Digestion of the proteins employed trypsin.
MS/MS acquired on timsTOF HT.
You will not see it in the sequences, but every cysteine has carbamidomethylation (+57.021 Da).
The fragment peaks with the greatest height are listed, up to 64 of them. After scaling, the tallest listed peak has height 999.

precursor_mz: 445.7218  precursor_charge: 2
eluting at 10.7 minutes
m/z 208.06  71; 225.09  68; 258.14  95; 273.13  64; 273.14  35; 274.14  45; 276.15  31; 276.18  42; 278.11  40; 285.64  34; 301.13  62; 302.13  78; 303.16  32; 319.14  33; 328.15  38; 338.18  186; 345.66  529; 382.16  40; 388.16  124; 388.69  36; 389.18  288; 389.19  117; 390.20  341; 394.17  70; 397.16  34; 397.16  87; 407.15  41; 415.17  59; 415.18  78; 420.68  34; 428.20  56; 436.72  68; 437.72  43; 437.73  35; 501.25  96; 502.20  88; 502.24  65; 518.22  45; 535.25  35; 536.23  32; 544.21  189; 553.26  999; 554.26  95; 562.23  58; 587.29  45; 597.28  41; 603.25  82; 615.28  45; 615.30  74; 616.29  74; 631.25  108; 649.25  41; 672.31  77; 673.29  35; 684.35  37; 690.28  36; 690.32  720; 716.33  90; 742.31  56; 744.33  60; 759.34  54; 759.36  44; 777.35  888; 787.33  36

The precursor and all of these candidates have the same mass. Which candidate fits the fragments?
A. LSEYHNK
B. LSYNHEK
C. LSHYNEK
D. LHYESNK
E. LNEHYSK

C = LSHYNEK. Matched ions (b and y): 5 for A, 6 for B, 10 for C, 3 for D and 3 for E.

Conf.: 99%
Assigned peaks: y3 = 390.20; y4 = 553.26; y5 = 690.32; y5^2+ = 345.66; y6 = 777.35; y6^2+ = 389.18; b3 = 338.18; b4 = 501.25; b5 = 615.30; b6 = 744.33; y2-18 = 258.14; y4-18 = 535.25; y4-17 = 536.23; y5-18 = 672.31; y5-17 = 673.29; y6-18 = 759.34; b5-18 = 597.28; a6 = 716.33; precursor-18^2+ = 436.72; HY-28 internal = 273.14; HY internal = 301.13; SHY internal = 388.16; HYN internal = 415.18; SHYN internal = 502.20; HYNE internal = 544.21